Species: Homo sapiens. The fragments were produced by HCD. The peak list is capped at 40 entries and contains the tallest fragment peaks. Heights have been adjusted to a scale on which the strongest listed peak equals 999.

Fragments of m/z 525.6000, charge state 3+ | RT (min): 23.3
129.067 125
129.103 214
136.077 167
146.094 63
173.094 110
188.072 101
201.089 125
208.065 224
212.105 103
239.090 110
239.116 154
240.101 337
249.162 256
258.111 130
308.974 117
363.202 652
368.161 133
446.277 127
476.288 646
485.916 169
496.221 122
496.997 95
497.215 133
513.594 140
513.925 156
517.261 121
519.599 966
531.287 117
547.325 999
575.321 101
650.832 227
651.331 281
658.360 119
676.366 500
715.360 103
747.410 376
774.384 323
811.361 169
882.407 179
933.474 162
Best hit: QQQEKGEAEALSRT
Estimated confidence: 0.99
Modified residues: none; Theoretical neutral mass: 1573.7696 Da; Precursor error: +5.4 ppm; Intensity explained: 70%; Bond coverage: 7 of 13; Source protein: Partner of Y14 and mago (PYM1, Q9BRP8); Precursor neutral mass: 1573.778 Da
Ions assigned:
- 363.202: y3
- 476.288: y4
- 547.325: y5
- 676.366: y6
- 747.410: y7
- 933.474: y9
- 531.287: y10²⁺
- 658.360: y6-H2O
- 650.832: y12-H2O²⁺
- 651.331: y12-NH3²⁺
- 715.360: y13-NH3²⁺
- 239.116: b2-H2O
- 240.101: b2-NH3
- 368.161: b3-NH3
- 496.221: b4-H2O
- 811.361: b7-NH3
- 882.407: b8-NH3
- 519.599: parent-H2O³⁺
- 173.094: int(EA-CO)
- 201.089: int(EA)
- 258.111: int(QE)